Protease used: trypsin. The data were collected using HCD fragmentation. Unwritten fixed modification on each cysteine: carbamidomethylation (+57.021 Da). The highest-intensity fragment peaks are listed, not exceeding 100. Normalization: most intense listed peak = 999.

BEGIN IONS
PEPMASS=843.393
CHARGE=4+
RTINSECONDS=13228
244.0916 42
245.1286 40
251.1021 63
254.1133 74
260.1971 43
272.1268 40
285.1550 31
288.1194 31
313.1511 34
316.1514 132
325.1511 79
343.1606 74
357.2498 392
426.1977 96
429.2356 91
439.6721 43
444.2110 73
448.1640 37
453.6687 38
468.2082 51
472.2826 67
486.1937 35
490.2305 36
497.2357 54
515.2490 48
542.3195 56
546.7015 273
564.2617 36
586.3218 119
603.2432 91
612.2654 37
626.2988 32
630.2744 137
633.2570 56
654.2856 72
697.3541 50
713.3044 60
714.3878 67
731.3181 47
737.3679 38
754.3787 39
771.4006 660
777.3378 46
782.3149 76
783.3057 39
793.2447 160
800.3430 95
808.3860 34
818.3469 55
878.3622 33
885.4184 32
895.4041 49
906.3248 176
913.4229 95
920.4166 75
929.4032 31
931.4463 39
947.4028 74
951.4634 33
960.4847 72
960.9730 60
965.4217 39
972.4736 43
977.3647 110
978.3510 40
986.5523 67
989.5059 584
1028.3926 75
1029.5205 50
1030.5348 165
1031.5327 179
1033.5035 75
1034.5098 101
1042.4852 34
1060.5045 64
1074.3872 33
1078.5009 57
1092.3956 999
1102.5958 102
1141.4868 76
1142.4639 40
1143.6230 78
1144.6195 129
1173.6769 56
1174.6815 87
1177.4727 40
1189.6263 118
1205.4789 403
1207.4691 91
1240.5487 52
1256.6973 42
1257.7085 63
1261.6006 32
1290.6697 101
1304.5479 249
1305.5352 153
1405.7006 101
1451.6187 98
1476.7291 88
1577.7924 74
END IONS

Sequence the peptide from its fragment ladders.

Precursor (4+) at m/z 843.393: neutral mass 3369.543 Da.

In the y series, reading runs from the C-terminus and begins at water plus a proton (19.018):
y2 260.1971: +241.1793 = a mass that would fit K + L/I
y3 357.2498: +97.0527 = P
y4 472.2826: +115.0328 = D
y5 586.3218: +114.0392 = N
y6 714.3878: +128.0660 = Q
y7 771.4006: +57.0128 = G
y9 989.5059: +218.1053 = a mass that would fit A + F
y10 1102.5958: +113.0899 = L/I
y11 1189.6263: +87.0305 = S
y12 1290.6697: +101.0434 = T
y13 1405.7006: +115.0309 = D
y14 1476.7291: +71.0285 = A
y15 1577.7924: +101.0633 = T
Remaining mass between the last y ion and MH+: 1792.76 = an open gap

b ladder, read from the N-terminal end, beginning with a proton (1.007):
b 448.1640: +447.1567 = an open gap
b 793.2447: +345.0807 = an open gap
b 906.3248: +113.0801 = L/I
b 977.3647: +71.0399 = A
b 1092.3956: +115.0309 = D
b 1205.4789: +113.0833 = L/I
b 1304.5479: +99.0690 = V
b 1451.6187: +147.0708 = F

b 1451.6187 plus y 1577.7924 differs from the neutral mass plus two protons by 342.15 = an open gap

These singly charged ions give only part of the sequence: [447.1567][345.0807]LADLVF[342.15]TADTSL[218.1053]GQNDP[241.1793]. Leu and Ile weigh the same, so both are written L.

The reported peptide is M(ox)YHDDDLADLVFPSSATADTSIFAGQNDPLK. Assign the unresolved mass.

Gap 447.1567 -> M(ox)YH (447.158)
Gap 345.0807 -> DDD (345.081)
Gap 342.15 -> PSSA (342.154)
Gap 218.1053 -> FA (218.106)
Gap 241.1793 -> LK (241.179)
Its calculated mass is 3369.535 Da, and the precursor gives 3369.543.

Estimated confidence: 99%
Fragment ions:
245.1286  internal FP
254.1133  internal PSS-H2O
260.1971  y2
272.1268  internal PSS
285.1550  y5-NH3++
288.1194  internal TAD
343.1606  internal PSSA
357.2498  y3
444.2110  internal PSSAT
448.1640  b3
453.6687  b7++
472.2826  y4
515.2490  internal PSSATA
546.7015  b9++
586.3218  y5
603.2432  b10++
697.3541  y6-NH3
714.3878  y6
754.3787  y7-NH3
771.4006  y7
793.2447  b6
818.3469  b14++
906.3248  b7
951.4634  y19-H2O++
960.4847  y19++
972.4736  y9-NH3
977.3647  b8
989.5059  y9
1028.3926  b9-CH4SO
1074.3872  b9-H2O
1092.3956  b9
1102.5958  y10
1141.4868  b10-CH4SO
1189.6263  y11
1205.4789  b10
1240.5487  b11-CH4SO
1290.6697  y12
1304.5479  b11
1405.7006  y13
1451.6187  b12
1476.7291  y14
1577.7924  y15